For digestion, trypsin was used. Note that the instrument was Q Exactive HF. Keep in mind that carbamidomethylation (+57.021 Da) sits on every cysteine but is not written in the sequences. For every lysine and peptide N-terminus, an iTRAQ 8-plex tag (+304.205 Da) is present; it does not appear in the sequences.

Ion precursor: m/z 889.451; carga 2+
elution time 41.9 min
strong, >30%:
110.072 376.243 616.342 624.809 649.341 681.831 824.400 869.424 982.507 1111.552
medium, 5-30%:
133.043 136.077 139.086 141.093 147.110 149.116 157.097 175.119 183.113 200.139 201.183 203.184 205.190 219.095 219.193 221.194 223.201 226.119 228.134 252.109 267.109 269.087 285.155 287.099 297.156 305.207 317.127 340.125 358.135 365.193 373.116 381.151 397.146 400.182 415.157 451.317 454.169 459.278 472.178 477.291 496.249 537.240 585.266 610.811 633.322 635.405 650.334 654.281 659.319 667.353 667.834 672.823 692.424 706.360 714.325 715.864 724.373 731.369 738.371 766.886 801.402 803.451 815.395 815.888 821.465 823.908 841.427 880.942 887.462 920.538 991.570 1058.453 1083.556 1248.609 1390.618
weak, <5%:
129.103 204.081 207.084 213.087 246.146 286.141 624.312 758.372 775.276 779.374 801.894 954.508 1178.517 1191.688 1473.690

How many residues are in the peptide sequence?
14 residues long.

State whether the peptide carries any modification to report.
No, none to report.

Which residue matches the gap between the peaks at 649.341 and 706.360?
Peak-to-peak difference 57.019; matches glycine (G), residue mass 57.021.

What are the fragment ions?
y2 at 246.15; y6 at 667.35; b1 at 376.24; b2 at 477.29; b4 at 649.34; b5 at 706.36; b6 at 869.42; b7 at 982.51; b8 at 1111.55; b9 at 1248.61; b9 2+ at 624.81; b10 2+ at 681.83; b11 2+ at 738.37; b12 2+ at 766.89; b13 2+ at 823.91; y2-H2O at 228.13; y3-H2O at 285.16; y3-NH3 at 286.14; y7-NH3 at 779.37; b2-H2O at 459.28; b10-H2O 2+ at 672.82; b12-NH3 2+ at 758.37; b13-NH3 2+ at 815.40; a6 at 841.43; a8 at 1083.56; p-NH3 2+ at 880.94; int(HN) at 252.11; int(EH) at 267.11; int(HNL) at 365.19; int(EHN) at 381.15; imm. H at 110.07; imm. Y at 136.08

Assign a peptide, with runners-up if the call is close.
ATGDGYLEHNLGNI (confident)

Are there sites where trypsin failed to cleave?
No.